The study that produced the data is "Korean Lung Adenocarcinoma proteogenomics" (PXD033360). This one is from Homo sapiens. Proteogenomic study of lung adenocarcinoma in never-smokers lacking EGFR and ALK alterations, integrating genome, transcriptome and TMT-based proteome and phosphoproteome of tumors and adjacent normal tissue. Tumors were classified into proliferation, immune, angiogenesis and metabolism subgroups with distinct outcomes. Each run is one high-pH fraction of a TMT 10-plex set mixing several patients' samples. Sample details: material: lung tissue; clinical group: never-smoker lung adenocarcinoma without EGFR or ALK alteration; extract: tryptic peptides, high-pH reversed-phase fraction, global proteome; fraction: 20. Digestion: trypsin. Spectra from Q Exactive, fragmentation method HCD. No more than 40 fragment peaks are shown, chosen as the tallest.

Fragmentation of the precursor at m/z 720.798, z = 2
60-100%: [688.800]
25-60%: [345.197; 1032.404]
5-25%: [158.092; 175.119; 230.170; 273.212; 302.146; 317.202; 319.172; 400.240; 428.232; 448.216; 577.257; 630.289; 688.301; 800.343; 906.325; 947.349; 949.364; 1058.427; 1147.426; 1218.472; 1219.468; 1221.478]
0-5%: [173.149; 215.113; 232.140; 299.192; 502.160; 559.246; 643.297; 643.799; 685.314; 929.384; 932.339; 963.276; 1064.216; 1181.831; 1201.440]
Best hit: (tmt)-DM(ox)PC(cam)DEESGR
Posterior probability: 99%
Formula: C52[13C]4H90N15[15N]O24S2
Calculated monoisotopic mass: 1439.5860 Da
Bonds covered: 7 of 9
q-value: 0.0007
From protein: Laminin subunit beta-3 (LAMB3, Q13751)
Location: 441-450
Organism: Homo sapiens
Measured neutral mass: 1439.581 Da
Assignments: 158.092 -> y1-NH3, 175.119 -> y1, 215.113 -> y2-NH3, 230.170 -> tag ion, 232.140 -> y2, 302.146 -> y3-NH3, 317.202 -> a1, 319.172 -> y3, 345.197 -> b1, 428.232 -> b2-CH4SO, 448.216 -> y4, 502.160 -> internal-PC(cam)DE, 559.246 -> y5-H2O, 577.257 -> y5, 685.314 -> b4-CH4SO, 688.800 -> precursor-CH4SO^2, 800.343 -> b5-CH4SO, 929.384 -> b6-CH4SO, 932.339 -> y8-NH3, 949.364 -> y8, 1032.404 -> y9-CH4SO, 1058.427 -> b7-CH4SO